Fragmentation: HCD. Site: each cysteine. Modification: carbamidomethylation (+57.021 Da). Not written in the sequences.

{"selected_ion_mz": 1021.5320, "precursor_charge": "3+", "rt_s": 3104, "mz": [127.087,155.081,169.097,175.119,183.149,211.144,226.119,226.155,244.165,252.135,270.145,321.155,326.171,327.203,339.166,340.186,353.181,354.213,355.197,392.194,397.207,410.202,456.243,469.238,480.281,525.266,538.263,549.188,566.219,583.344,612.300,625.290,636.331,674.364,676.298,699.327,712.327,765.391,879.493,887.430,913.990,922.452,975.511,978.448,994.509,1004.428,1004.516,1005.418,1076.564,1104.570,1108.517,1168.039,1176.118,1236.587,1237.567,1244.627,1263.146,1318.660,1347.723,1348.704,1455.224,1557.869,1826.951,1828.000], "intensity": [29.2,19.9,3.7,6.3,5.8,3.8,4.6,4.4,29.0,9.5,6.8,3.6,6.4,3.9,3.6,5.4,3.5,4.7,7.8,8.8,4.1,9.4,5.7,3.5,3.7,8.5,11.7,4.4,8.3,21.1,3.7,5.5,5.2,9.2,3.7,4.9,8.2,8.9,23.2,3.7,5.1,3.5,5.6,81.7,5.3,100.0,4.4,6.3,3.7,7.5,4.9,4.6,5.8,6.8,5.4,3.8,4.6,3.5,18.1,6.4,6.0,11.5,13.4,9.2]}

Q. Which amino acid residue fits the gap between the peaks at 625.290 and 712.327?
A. The distance between the peaks is 87.037, which fits the residue mass of serine (S), 87.032.

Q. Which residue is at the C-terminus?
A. Lysine (K).

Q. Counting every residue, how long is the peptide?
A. Residues: 30.

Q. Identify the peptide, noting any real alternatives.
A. {"GPPSAQSSPIDAQPATPLPQKDPAQPLEPK": "secure, 99%"}

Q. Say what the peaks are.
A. a2 127.087, b2 155.081, PA internal 169.097, PI-CO internal 183.149, PI internal 211.144, QP internal 226.119, y2-H2O 226.155, y2 244.165, b3 252.135, PAT internal 270.145, b4-H2O 321.155, PID internal 326.171, b4 339.166, PLE internal 340.186, PPSA internal 353.181, PQK internal 354.213, y3-H2O 355.197, b5-H2O 392.194, PIDA internal 397.207, b5 410.202, PQKD internal 469.238, PATPL internal 480.281, PIDAQ internal 525.266, b6 538.263, y5 583.344, b7 625.290, PAQPLE internal 636.331, y12++ 674.364, b8 712.327, y8 879.493, y17++ 913.990, b10 922.452, y9 994.509, b12 1108.517, y22++ 1176.118, b13 1236.587, y24++ 1263.146, y25-NH3++ 1318.660, y12 1347.723, y14 1557.869

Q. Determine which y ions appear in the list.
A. y2, y5, y8, y9, y12, y14, y17, y22 and y24.

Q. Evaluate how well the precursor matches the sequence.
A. Referenced to the computed m/z of 1021.5313, the error is +0.7 ppm.

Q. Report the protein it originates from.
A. Synaptojanin-1 (SYNJ1, O43426), residues 1077 to 1106.

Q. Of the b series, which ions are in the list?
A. b2, b3, b4, b5, b6, b7, b8, b10, b12 and b13.